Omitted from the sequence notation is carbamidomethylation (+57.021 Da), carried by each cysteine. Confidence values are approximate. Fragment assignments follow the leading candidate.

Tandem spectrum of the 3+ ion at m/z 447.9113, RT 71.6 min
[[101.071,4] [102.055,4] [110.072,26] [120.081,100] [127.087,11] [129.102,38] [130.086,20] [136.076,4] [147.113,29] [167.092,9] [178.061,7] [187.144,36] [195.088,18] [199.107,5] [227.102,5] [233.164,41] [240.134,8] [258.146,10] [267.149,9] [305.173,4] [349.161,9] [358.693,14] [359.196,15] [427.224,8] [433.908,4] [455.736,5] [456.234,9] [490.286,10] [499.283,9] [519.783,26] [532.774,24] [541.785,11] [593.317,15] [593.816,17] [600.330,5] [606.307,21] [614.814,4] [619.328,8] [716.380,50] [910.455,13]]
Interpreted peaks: 102.055 imm E | 110.072 imm H | 120.081 imm F | 129.102 a1 | 130.086 y1-NH3 | 147.113 y1 | 167.092 int GH-CO | 195.088 int GH | 199.107 int PE-CO | 227.102 int PE | 258.146 y2-H2O | 358.693 y6++ | 427.224 y7++ | 455.736 y8++ | 490.286 y4 | 519.783 y9++ | 593.317 y10++ | 593.816 y10++ M+1 | 619.328 y5 | 716.380 y6 | 910.455 y8
Candidates, best first: {"(+43.01)-LFKGHPETLEK": "almost certain, 99%"}
Modified residues: carbamylation on the N-terminus | Molecular formula: C61H96N16O18 | Theoretical neutral mass: 1340.7089 Da | Precursor mass error: +2.4 ppm | Explained intensity: 65% | Organism: Homo sapiens

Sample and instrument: Organism(s): Homo sapiens. Sample conditions: strain: LoVo. The protease here was trypsin. The fragments were produced by HCD.